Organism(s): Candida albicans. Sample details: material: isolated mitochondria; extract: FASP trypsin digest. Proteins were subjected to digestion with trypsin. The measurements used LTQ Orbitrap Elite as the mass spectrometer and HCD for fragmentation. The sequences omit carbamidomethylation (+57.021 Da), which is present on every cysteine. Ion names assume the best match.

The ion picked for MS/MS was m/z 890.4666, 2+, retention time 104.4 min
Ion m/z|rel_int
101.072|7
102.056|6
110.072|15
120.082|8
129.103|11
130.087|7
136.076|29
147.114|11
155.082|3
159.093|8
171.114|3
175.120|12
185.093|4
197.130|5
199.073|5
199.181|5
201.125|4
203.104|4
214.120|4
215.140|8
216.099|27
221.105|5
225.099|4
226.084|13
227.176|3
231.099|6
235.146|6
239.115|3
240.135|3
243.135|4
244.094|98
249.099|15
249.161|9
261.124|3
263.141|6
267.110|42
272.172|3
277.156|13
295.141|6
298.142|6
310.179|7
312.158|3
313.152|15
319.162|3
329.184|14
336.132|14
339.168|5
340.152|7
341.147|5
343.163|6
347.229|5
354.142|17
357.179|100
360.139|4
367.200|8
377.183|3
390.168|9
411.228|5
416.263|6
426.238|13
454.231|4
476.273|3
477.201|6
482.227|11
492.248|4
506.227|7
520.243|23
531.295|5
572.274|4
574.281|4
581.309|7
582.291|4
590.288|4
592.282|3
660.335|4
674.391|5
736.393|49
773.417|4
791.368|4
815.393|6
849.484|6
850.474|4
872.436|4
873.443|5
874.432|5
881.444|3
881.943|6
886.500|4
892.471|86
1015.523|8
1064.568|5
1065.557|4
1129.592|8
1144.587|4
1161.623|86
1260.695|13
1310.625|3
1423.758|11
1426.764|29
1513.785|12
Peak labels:
147.114,y(1) +K
347.229,y(3) +SI
476.273,y(4) +E
736.393,y(6) +PY
849.484,y(7) +L
1064.568,y(9) +SQ
1161.623,y(10) +P
581.309,y(10)(2+)
1260.695,y(11) +V
1423.758,y(12) +Y
244.094,b(2) +NE
357.179,b(3) +I
520.243,b(4) +Y
129.103,y(1)-H2O
130.087,y(1)-NH3
1144.587,y(10)-NH3
226.084,b(2)-H2O
339.168,b(3)-H2O
340.152,b(3)-NH3
216.099,a(2)
329.184,a(3)
492.248,a(4)
185.093,int(PS)
197.130,int(VP)
201.125,int(SI)
215.140,int(EI-CO)
235.146,int(YV-CO)
243.135,int(EI)
249.161,int(IY-CO)
261.124,int(PY)
263.141,int(YV)
277.156,int(IY)
295.141,int(PSQ-H2O)
313.152,int(PSQ)
390.168,int(PYE)
426.238,int(PSQL)
477.201,int(PYES)
590.288,int(PYESI)
101.072,imm Q
102.056,imm E
136.076,imm Y
Proposed peptide: NEIYVPSQLPYESIK 0.99
Modified residues: none
Monoisotopic mass: 1778.9091 Da
Precursor error: +5.4 ppm
Backbone bonds with an ion: 10 of 14
Residues whose order the peaks leave open: N1-E2, S7-Q8, P10-Y11, S13-I14
Another precursor seems to contribute: EHSPSLNELIEDQIR, 2+, precursor 890.45. Ions: y(1) 175.120, b(2) 267.110, b(3) 354.142, y(3) 416.263, y(4) 531.295, y(5) 660.335, y(6) 773.417, y(7) 886.500, y(9) 1129.592, y(12) 1426.764, y(13) 1513.785